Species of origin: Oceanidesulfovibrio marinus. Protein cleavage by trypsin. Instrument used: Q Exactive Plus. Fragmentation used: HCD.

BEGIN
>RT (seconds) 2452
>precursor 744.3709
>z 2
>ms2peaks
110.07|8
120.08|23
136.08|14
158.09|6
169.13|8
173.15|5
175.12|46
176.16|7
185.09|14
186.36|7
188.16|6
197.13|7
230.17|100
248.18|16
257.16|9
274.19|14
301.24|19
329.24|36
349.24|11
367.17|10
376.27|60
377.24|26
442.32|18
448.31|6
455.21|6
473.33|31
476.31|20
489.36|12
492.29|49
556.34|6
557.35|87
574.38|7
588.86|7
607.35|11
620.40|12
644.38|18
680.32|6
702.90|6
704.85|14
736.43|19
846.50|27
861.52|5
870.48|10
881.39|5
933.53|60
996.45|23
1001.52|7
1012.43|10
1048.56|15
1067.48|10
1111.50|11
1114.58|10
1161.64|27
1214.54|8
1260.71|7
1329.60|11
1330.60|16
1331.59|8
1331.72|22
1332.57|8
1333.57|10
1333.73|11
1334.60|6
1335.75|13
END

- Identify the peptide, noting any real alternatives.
  [+229.1629]-FVMC[+57.0215]NDAFVR [very strong, 99%]

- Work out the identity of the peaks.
  F immonium	120.08
y1-NH3	158.09
y1	175.12
cleaved tag	230.17
y2-NH3	257.16
y2	274.19
a1	349.24
b1	377.24
a2	448.31
b2	476.31
y4	492.29
b3	607.35
y7	881.39
b6	996.45
y8	1012.43
b7	1067.48
y9	1111.50
b8	1214.54

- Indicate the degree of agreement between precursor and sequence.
  Error in ppm: +0.6 (calculated m/z 744.3705).

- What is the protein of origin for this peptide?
  histidine kinase (DQK91_03960, A0A6P1ZL53), residues 174 to 183.

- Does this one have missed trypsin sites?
  No site was missed.

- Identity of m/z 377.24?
  The annotation at m/z 377.24 is b1, which stands for the first residue (F), charge 1+.